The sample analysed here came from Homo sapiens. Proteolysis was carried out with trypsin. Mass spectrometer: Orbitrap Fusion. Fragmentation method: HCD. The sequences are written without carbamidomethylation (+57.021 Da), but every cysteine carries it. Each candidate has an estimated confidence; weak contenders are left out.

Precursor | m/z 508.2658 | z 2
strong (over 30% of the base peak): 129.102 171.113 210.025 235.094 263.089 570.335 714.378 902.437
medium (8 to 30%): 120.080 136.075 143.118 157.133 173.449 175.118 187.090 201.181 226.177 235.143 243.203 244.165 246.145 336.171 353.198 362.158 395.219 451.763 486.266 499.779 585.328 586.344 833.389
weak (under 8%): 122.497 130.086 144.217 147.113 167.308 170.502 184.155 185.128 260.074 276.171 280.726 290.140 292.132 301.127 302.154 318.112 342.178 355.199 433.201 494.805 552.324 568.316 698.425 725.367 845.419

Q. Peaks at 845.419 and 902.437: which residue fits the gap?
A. Subtraction gives 57.018, which matches the residue mass of glycine (G) (57.021).

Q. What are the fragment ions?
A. 129.102 = y1-H2O, 902.437 = y8, 714.378 = y6, 171.113 = b2, 244.165 = y2, 143.118 = a2, 486.266 = y4, 147.113 = y1, 318.112 = int(GME), 302.154 = b3, 355.199 = y3-NH3, 342.178 = int(VNQ), 845.419 = y7, 130.086 = y1-NH3

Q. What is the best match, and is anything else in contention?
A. LGMEVNQPK (high)

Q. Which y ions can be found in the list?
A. y1, y2, y4, y6, y7 and y8.

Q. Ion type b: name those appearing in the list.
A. b2 and b3.

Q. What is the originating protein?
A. Regulator of nonsense transcripts 2 (UPF2, Q9HAU5), residues 855 to 863.

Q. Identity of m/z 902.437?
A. It is y8 at m/z 902.437: the last 8 residues (GMEVNQPK), charge 1+.